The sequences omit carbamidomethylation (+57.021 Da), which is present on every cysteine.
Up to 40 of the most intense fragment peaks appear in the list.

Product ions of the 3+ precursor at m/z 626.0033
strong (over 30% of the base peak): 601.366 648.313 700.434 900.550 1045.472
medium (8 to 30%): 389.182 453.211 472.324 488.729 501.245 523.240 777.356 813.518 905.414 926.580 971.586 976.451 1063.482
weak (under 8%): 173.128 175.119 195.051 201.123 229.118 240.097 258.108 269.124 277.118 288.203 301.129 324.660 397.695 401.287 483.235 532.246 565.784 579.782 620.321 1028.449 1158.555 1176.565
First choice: HYSIFEQASIVEALLR
Certainty: almost certain, 99%
Other contenders: nothing close
Molecular formula: C86H134N22O25; Cleavages seen: 13 of 15; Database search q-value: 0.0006; Organism: Homo sapiens; Residues the ladder does not order: H1-Y2, S3-I4
Peak assignments: {"internal SI-CO": 173.128, "y1": 175.119, "internal SI": 201.123, "internal VE": 229.118, "internal EQ-H2O": 240.097, "internal EQ": 258.108, "internal FE": 277.118, "y2": 288.203, "b2": 301.129, "b5²⁺": 324.660, "b6²⁺": 389.182, "y3": 401.287, "b7²⁺": 453.211, "y4": 472.324, "b4-H2O": 483.235, "b8²⁺": 488.729, "b4": 501.245, "b9-H2O²⁺": 523.240, "b9²⁺": 532.246, "b10-H2O²⁺": 579.782, "y5": 601.366, "precursor-NH3³⁺": 620.321, "b5": 648.313, "y6": 700.434, "b6": 777.356, "y7": 813.518, "y8": 900.550, "b7": 905.414, "y9": 971.586, "b8": 976.451, "b9-H2O": 1045.472, "b9": 1063.482, "b10-H2O": 1158.555, "b10": 1176.565}

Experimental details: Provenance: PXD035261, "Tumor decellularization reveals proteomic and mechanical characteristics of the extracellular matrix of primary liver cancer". Species: Homo sapiens. The digesting enzyme was trypsin. Precursors were fragmented using HCD; instrument: Orbitrap Fusion Lumos.